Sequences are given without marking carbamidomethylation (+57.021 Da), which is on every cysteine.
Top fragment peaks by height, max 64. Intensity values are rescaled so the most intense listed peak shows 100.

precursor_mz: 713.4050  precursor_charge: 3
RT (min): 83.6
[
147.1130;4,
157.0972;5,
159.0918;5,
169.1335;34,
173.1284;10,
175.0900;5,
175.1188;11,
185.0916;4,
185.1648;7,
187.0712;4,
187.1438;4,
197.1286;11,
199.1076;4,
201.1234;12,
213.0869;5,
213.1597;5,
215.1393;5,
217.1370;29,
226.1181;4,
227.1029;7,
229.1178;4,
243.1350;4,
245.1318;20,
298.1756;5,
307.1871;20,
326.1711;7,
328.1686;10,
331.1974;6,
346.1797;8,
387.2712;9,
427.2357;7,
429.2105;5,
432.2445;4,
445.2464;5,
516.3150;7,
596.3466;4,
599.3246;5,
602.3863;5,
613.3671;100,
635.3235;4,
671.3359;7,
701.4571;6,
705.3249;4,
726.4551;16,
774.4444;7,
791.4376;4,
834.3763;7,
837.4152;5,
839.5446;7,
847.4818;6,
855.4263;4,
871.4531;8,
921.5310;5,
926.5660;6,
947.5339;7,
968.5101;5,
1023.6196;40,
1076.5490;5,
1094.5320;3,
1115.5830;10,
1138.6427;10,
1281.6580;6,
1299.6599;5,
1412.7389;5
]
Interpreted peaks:
m/z 175.1188: y1
m/z 387.2712: y3
m/z 516.3150: y4
m/z 613.3671: y5
m/z 307.1871: y5++
m/z 726.4551: y6
m/z 926.5660: y8
m/z 1023.6196: y9
m/z 1138.6427: y10
m/z 847.4818: y15++
m/z 947.5339: y17++
m/z 245.1318: b2
m/z 346.1797: b3
m/z 445.2464: b4
m/z 1115.5830: b10
m/z 1299.6599: b12
m/z 1412.7389: b13
m/z 596.3466: y5-NH3
m/z 328.1686: b3-H2O
m/z 427.2357: b4-H2O
m/z 855.4263: b8-NH3
m/z 1281.6580: b12-H2O
m/z 217.1370: a2
m/z 157.0972: int(PS-CO)
m/z 173.1284: int(TV-CO)
m/z 185.0916: int(PS)
m/z 185.1648: int(VL-CO)
m/z 199.1076: int(PE-CO)
m/z 201.1234: int(TV)
m/z 213.0869: int(DP)
m/z 213.1597: int(VL)
m/z 215.1393: int(LE-CO)
m/z 227.1029: int(PE)
m/z 229.1178: int(EV)
m/z 243.1350: int(LE)
m/z 298.1756: int(PSL)
m/z 326.1711: int(PEV)
m/z 429.2105: int(ANKD)
Rank 1: IMTVLEANKDPSLIPEVIR [0.90]
Modified residues: none
Formula: C95H164N24O29S
Calculated monoisotopic mass: 2137.1817 Da
Share of listed intensity explained: 72%
Backbone bonds with an ion: 12 of 18
From protein: DHHA1 domain-containing protein (MXAN_1985, Q1DAV3)
Protein positions: 183-201
Species: Myxococcus xanthus
Observed mass: 2137.193 Da
Residues the ladder does not order: I1-M2, L5-K9, V17-I18

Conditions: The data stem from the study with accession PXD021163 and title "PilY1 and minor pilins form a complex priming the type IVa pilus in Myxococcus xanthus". The sample was sourced from Myxococcus xanthus DK 1622. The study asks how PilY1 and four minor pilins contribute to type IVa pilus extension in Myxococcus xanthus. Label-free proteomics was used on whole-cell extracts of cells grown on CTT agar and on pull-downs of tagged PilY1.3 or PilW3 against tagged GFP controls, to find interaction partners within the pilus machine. Conditions of this sample: strain: DK1622 derivative. Protease: trypsin. What were the spectra measured on? Q Exactive.